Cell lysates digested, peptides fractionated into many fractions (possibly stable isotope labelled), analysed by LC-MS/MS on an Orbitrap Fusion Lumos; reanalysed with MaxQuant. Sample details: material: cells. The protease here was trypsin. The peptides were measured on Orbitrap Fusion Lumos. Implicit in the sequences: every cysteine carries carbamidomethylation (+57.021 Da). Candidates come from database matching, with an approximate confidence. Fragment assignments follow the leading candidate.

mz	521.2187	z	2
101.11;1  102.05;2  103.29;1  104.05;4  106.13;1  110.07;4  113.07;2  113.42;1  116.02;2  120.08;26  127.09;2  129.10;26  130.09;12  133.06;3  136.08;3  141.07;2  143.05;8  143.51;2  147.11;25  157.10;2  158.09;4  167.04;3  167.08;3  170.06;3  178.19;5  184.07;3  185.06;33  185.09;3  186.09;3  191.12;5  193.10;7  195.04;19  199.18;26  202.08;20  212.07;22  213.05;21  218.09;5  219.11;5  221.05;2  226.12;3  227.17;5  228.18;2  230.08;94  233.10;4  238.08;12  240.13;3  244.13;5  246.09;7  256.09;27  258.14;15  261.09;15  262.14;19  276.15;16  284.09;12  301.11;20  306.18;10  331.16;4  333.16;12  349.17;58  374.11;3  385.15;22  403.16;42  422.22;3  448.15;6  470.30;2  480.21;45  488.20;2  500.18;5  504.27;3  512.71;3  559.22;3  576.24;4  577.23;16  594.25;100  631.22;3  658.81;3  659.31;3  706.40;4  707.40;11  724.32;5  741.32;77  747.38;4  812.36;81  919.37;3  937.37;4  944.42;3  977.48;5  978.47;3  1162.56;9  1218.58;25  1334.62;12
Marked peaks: imm M (104.05); imm F (120.08); y_1-H2O (129.10); y_1-NH3 (130.09); y_1 (147.11); int NA-CO (158.09); int NA (186.09); int AF-CO (191.12); a_2 (202.08); b_2-H2O (212.07); b_2-NH3 (213.05); int NM-CO (218.09); int AF (219.11); b_2 (230.08); y_2-H2O (244.13); int NM (246.09); y_2 (262.14); b_3-NH3 (284.09); b_3 (301.11); y_3-H2O (331.16); int NAF (333.16); y_3 (349.17); int NMSD (448.15); y_4 (480.21); precursor-NH3++ (512.71); y_5-H2O (576.24); y_5-NH3 (577.23); y_5 (594.25); y_6 (741.32); y_7 (812.36)
Peptide candidates: {"DNAFNMSDK": 0.99}
Mods: none; Formula: C42H64N12O17S; Calculated mass: 1040.4233 Da; Mass error: -0.4 ppm; Matched intensity: 63%; Bonds covered: 7 of 8; Observed mass: 1040.423 Da; Order taken from the database: D1-N2